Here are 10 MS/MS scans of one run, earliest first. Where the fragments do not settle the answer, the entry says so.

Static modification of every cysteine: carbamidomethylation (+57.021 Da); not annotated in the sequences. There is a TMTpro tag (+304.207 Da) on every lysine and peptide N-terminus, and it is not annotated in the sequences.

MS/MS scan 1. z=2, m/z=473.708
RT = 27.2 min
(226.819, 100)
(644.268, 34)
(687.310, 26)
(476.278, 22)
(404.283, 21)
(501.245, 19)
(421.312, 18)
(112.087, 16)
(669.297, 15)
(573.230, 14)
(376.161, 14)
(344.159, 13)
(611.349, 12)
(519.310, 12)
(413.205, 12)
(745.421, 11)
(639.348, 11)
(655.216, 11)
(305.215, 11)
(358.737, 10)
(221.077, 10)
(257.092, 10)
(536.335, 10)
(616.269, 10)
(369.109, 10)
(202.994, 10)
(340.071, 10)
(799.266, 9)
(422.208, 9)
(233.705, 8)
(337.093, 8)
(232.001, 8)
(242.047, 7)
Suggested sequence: not identified

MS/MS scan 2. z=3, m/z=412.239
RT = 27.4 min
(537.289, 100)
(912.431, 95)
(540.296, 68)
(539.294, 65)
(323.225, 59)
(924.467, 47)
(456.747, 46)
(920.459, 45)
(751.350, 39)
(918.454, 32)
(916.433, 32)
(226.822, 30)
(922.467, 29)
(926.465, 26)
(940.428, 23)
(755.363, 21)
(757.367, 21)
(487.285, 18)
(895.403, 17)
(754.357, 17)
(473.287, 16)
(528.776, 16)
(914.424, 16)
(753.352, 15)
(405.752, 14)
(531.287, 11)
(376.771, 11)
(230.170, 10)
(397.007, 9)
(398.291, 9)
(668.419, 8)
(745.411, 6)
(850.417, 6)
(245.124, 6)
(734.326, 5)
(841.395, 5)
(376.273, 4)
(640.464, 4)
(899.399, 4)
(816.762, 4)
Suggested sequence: not identified

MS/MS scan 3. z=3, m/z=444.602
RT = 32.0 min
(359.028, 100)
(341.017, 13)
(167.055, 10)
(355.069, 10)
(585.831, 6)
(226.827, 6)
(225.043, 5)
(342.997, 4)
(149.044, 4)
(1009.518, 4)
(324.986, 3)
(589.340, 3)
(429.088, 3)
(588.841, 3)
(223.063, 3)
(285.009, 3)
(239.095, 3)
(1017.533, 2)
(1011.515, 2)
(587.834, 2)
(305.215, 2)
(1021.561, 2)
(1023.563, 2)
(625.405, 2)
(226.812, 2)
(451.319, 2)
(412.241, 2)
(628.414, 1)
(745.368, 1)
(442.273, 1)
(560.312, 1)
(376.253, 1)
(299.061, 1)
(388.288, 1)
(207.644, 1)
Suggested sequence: no peptide assigned

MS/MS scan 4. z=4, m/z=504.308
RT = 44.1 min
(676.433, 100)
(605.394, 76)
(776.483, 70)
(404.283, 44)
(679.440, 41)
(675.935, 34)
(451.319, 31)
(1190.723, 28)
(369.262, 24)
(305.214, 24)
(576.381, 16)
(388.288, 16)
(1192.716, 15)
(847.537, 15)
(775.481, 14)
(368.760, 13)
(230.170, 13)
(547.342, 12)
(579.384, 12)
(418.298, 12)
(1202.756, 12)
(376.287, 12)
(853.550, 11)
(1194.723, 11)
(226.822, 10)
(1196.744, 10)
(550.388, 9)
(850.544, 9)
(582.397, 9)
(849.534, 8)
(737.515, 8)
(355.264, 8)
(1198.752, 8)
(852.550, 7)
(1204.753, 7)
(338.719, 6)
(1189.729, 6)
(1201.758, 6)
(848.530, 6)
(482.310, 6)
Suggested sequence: LESGSKQPQK
Posterior probability: 0.98
Alternative assignments: none in contention
Molecular formula: C70[13C]21H155N17[15N]6O26; Source protein: Large ribosomal subunit protein uL11 (rplK, P62432); Protein positions: 85-94; Protein's organism: Bdellovibrio bacteriovorus
Peak identities:
- 305.214: tag ion
- 338.719: y(3)²⁺
- 418.298: b(1)
- 451.319: y(1)
- 547.342: b(2)
- 579.384: y(2)
- 676.433: y(3)
- 1192.716: b(6)-H2O

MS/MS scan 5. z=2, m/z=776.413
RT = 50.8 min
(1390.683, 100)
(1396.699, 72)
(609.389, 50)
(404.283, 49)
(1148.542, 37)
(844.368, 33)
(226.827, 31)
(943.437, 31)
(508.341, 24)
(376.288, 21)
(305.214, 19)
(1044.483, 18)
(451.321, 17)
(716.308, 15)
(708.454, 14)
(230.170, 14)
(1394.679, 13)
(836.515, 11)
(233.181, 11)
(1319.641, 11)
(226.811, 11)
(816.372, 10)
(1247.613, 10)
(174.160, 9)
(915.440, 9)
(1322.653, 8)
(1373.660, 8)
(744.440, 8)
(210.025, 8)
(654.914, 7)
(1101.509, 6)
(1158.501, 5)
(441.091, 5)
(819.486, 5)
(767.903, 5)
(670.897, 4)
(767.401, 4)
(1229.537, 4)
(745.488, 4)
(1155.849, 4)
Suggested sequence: no reliable match

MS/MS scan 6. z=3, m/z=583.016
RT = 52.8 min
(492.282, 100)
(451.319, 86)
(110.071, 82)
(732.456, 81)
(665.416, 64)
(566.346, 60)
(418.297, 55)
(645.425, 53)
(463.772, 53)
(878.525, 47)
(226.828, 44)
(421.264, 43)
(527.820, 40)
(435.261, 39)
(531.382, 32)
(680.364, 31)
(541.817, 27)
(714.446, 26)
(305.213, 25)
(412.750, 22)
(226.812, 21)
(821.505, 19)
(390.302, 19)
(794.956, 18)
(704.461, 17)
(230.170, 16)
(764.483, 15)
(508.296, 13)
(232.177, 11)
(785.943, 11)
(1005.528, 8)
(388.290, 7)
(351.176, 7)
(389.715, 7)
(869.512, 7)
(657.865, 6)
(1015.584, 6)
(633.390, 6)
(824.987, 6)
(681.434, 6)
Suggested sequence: IINSHGGVVDK
Posterior probability: 0.99
Alternative assignments: none in contention
Molecular formula: C65[13C]14H133N17[15N]4O22; Source protein: Adenylate cyclase (cyaA, Q6MNW4); Protein positions: 432-442; Protein's organism: Bdellovibrio bacteriovorus
Peak identities:
- 110.071: imm H
- 305.213: tag ion
- 351.176: internal-HGGV
- 390.302: a(1)
- 418.297: b(1)
- 435.261: b(5)²⁺
- 451.319: y(1)
- 463.772: b(6)²⁺
- 492.282: b(7)²⁺
- 508.296: y(7)²⁺
- 531.382: b(2)
- 541.817: b(8)²⁺
- 566.346: y(2)
- 645.425: b(3)
- 665.416: y(3)
- 704.461: a(4)
- 714.446: b(4)-H2O
- 732.456: b(4)
- 764.483: y(4)
- 821.505: y(5)
- 869.512: b(5)
- 878.525: y(6)
- 1015.584: y(7)

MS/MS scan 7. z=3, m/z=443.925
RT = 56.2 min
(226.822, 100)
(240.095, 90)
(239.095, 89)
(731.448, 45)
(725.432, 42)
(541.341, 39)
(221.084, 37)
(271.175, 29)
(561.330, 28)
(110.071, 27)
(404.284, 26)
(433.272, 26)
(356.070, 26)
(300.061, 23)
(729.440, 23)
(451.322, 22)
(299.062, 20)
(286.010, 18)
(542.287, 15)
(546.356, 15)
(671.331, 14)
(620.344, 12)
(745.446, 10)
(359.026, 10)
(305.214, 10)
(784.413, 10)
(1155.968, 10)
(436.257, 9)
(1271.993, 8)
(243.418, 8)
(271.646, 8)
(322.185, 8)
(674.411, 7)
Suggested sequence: QLIEHMVR
Posterior probability: 0.90
Alternative assignments: none in contention
Molecular formula: C52[13C]7H101N15[15N]2O15S; Source protein: RNA-binding protein KhpA (khpA, Q6MLG2); Protein positions: 30-37; Protein's organism: Bdellovibrio bacteriovorus
Peak identities:
- 110.071: imm H
- 271.646: y(4)²⁺
- 305.214: tag ion
- 433.272: b(1)
- 542.287: y(4)
- 546.356: b(2)
- 671.331: y(5)
- 784.413: y(6)

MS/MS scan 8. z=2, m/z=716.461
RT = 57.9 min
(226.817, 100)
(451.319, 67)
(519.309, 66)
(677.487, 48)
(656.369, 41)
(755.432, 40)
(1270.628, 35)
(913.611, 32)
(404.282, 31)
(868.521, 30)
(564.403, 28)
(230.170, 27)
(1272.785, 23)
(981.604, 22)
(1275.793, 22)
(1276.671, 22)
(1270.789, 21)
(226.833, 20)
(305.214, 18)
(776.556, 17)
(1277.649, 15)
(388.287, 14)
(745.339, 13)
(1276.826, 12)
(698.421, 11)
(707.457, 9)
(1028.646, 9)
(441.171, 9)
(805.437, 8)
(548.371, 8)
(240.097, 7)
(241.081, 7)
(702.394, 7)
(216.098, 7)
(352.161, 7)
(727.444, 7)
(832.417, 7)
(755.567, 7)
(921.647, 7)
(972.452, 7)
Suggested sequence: VDHVILK
Posterior probability: 0.99
Alternative assignments: none in contention
Molecular formula: C54[13C]14H116N12[15N]4O16; Source protein: Uncharacterized protein (Bd2696, Q6MJS3); Protein positions: 5-11; Protein's organism: Bdellovibrio bacteriovorus
Peak identities:
- 305.214: tag ion
- 352.161: internal-DHV
- 404.282: b(1)
- 451.319: y(1)
- 519.309: b(2)
- 564.403: y(2)
- 656.369: b(3)
- 677.487: y(3)
- 707.457: prec-H2O²⁺
- 727.444: a(4)
- 755.432: b(4)
- 776.556: y(4)
- 868.521: b(5)
- 913.611: y(5)
- 981.604: b(6)
- 1028.646: y(6)

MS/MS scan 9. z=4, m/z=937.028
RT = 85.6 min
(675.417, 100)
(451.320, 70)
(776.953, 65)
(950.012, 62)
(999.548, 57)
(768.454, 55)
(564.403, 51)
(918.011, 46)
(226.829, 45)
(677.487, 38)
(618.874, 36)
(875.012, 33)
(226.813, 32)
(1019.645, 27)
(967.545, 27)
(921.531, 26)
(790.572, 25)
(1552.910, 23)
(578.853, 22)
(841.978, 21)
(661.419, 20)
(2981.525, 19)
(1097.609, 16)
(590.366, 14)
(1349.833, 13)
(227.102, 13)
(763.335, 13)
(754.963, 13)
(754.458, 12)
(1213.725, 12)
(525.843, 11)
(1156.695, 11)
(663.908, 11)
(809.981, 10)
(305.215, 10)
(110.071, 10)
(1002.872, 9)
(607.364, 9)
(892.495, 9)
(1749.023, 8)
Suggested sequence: none found

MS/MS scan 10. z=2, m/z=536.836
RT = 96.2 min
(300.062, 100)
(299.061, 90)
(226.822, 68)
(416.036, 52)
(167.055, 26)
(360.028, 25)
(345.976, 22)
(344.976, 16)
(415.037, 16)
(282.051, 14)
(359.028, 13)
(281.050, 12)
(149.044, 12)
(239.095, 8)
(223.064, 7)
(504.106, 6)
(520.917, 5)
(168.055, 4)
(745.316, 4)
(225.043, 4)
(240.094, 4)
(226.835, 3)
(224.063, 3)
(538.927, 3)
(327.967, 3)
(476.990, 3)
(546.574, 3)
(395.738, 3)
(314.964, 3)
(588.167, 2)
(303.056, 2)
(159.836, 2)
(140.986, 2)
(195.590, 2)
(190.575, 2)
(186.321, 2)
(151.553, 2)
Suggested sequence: none found

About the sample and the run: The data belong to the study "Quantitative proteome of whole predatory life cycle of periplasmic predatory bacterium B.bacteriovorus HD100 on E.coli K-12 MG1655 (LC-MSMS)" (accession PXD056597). The sample analysed here came from Bdellovibrio bacteriovorus HD100. The study measures the proteome of the predatory bacterium Bdellovibrio bacteriovorus HD100 across its whole predatory life cycle on Escherichia coli K-12 MG1655 prey, sampling from 15 min to 7 h after mixing, plus attack-phase predator and prey-only controls. Each biological replicate (five in total) was TMTpro 18-plex labelled with a pooled reference, then fractionated at high pH before LC-MS/MS. The sample: strain: HD100 and K-12 MG1655; material: cell pellet; genotype: wild type; medium: Ca/HEPES buffer. Proteolysis: trypsin. Instrument = Orbitrap Fusion Lumos.